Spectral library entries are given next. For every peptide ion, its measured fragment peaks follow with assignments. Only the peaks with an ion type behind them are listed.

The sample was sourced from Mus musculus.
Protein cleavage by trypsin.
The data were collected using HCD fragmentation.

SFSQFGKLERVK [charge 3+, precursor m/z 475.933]
101.071 7 immonium Q
102.055 6 immonium E
120.081 53 immonium F
129.102 48 y1-18
130.086 7 y1-17
147.113 9 y1
186.124 10 internal-GK
207.113 100 a2
216.098 27 internal-SQ
235.108 10 b2
242.186 4 internal-KL
363.166 3 internal-FSQ
402.282 6 y3
415.266 4 y7^2
488.801 11 y8^2
531.325 10 y4
543.825 4 y9-18^2
544.318 7 y9-17^2
587.836 3 y10-17^2
596.346 19 y10^2
644.408 21 y5
772.504 6 y6
812.502 3 y7-17
829.525 27 y7
959.575 3 y8-17
976.594 22 y8
Reliability: 99%

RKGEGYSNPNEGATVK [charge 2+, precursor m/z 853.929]
129.103 84 y1-18
130.087 69 y1-17
136.076 21 immonium Y
147.113 97 y1
173.092 7 internal-AT
184.109 11 internal-NP-28
212.104 38 internal-NP
230.114 8 internal-GAT
246.181 48 y2
341.146 36 internal-PNE
347.230 46 y3
398.167 8 internal-PNEG
471.268 21 b4
475.287 42 y5
604.332 11 y6
608.272 7 b11-17^2
616.785 28 b11^2
636.785 7 b12-17^2
645.298 25 b12^2
691.352 8 b6
722.335 22 b14-18^2
731.341 23 b14^2
778.384 13 b7
815.430 19 y8
844.918 9 prec-18^2
845.415 26 prec-17^2
864.432 13 a8
875.402 27 b8-17
892.429 100 b8
1103.519 24 b10
1232.566 23 b11
1360.620 12 b13
1443.654 11 b14-18
1532.745 8 y15-18
Reliability: 99%